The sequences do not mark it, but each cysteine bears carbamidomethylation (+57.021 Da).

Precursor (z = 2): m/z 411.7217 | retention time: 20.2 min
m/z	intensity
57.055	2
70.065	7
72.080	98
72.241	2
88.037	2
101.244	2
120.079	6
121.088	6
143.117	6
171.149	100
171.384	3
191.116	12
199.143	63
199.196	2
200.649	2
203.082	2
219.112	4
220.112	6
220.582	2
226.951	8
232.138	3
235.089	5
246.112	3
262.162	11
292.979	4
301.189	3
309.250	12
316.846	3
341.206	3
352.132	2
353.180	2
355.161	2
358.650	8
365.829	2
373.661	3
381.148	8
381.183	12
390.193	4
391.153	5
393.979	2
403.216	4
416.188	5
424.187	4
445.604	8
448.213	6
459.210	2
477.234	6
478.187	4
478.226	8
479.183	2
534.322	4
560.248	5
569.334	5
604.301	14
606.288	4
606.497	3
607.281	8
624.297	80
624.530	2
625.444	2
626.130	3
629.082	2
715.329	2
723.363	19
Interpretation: VVFSNEK
Estimated probability: 0.90
Modified residues: none; Elemental formula: C37H59N9O12; Calculated monoisotopic mass: 821.4283 Da; Bonds covered: 4 of 6; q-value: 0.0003; Protein match: 4Fe-4S dicluster domain-containing protein (hdrD, I3R150); Neutral mass: 821.429 Da
Fragment assignments:
Imm-V	72.08
Imm-F	120.08
a2+	171.15
b2+	199.14
y6-H2O++	353.18
y3+	390.19
y4+	477.23
y5-H2O+	606.29
y5+	624.30
y6+	723.36

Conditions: Sample: Haloferax mediterranei ATCC 33500. The proteins underwent trypsin digestion. Method used for fragmentation: CID.